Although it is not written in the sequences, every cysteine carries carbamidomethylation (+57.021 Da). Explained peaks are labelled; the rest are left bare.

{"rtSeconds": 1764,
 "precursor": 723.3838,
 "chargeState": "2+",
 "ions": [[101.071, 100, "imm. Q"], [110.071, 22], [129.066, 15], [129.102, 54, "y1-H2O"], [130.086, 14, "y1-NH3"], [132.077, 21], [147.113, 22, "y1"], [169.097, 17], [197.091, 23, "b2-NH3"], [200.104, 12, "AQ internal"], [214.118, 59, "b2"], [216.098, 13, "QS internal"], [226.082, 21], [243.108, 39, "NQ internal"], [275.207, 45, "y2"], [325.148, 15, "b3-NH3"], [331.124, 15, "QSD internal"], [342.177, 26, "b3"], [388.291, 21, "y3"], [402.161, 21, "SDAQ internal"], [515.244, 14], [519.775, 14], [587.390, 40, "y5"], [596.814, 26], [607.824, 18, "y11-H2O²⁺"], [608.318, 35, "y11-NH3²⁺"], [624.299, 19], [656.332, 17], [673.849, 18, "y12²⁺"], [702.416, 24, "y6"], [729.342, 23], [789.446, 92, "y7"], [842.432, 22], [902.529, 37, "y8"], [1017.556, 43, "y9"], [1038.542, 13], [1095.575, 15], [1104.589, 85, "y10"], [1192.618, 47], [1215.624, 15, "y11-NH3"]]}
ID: VNQSDISDAQIKK
Estimated confidence: firm
Modified residues: none; Monoisotopic mass: 1444.7522 Da; Error: +0.6 ppm; Intensity explained: 74%; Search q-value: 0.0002; Measured neutral mass: 1444.753 Da

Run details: Protease for the digest: trypsin. Spectra from Q Exactive HF, fragmentation method HCD.